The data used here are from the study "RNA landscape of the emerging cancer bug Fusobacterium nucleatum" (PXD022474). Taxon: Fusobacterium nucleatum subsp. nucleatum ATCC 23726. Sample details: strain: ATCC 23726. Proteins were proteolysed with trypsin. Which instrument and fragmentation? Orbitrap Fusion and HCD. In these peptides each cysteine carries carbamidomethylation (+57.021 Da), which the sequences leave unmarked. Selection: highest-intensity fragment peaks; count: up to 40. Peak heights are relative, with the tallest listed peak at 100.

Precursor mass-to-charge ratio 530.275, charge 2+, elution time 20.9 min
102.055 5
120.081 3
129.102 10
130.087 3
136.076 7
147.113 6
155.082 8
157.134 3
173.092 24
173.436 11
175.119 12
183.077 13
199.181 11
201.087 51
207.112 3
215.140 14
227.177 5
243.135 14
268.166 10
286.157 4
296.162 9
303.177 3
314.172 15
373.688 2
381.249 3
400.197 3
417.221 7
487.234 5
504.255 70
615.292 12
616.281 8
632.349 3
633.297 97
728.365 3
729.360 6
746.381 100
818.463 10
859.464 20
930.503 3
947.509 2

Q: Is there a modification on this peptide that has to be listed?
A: No, nothing to report.

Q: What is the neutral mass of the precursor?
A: 1058.535 Da, i.e. (m/z − 1.00728) × 2.

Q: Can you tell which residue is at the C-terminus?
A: Arginine, symbol R.

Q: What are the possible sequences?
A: EAILESNQR (0.99)

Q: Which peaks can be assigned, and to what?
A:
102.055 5 a1
120.081 3 ?
129.102 10 ?
130.087 3 ?
136.076 7 ?
147.113 6 ?
155.082 8 ?
157.134 3 ?
173.092 24 a2
173.436 11 ?
175.119 12 y1
183.077 13 b2-H2O
199.181 11 IL-CO internal
201.087 51 b2
207.112 3 ?
215.140 14 LE-CO internal
227.177 5 IL internal
243.135 14 LE internal
268.166 10 ?
286.157 4 ?
296.162 9 b3-H2O
303.177 3 y2
314.172 15 b3
373.688 2 ?
381.249 3 ?
400.197 3 y3-NH3
417.221 7 y3
487.234 5 ?
504.255 70 y4
615.292 12 y5-H2O
616.281 8 ?
632.349 3 ?
633.297 97 y5
728.365 3 y6-H2O
729.360 6 y6-NH3
746.381 100 y6
818.463 10 ?
859.464 20 y7
930.503 3 y8
947.509 2 ?

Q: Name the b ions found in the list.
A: b2 and b3.

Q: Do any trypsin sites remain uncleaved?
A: It has none.